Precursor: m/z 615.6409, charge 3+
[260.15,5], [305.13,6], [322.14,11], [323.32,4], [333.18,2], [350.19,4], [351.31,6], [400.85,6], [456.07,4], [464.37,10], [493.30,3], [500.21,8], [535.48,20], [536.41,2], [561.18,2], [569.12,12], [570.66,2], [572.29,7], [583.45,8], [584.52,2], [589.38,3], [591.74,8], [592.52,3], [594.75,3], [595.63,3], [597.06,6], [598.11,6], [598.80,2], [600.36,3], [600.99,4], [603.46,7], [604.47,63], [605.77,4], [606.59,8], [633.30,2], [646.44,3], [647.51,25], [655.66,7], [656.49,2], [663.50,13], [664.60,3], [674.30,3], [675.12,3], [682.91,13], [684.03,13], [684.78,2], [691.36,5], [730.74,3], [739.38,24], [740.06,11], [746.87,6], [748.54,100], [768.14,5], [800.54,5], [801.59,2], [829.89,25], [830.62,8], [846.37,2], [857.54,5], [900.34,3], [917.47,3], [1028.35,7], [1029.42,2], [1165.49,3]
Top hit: WYEETHAQHQALGIR[Label:13C(6)]
Assignment confidence: almost certain
Formula: C76[13C]6H119N25O24
Calculated mass: 1843.9061 Da
Matched intensity: 41%
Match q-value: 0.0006
From protein: Microtubule-associated protein 1S (Map1s, Q8C052)
Stretches of unproven order: E3-T5, G13-R15
Peak assignments: [(351.31, "y3+"), (464.37, "y4+"), (535.48, "y5+"), (663.50, "y6+"), (800.54, "y7+"), (400.85, "y7++"), (569.12, "y10++"), (748.54, "y13++"), (829.89, "y14++"), (350.19, "b2+"), (846.37, "b6+"), (917.47, "b7+"), (646.44, "y6-NH3+"), (322.14, "a2+"), (536.41, "y5+ iso1"), (664.60, "y6+ iso1"), (801.59, "y7+ iso1")]

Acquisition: Biological source: Mus musculus. Cleaved with trypsin. These spectra were measured on LTQ Orbitrap. The fragment scans are low resolution (about ±0.5 m/z).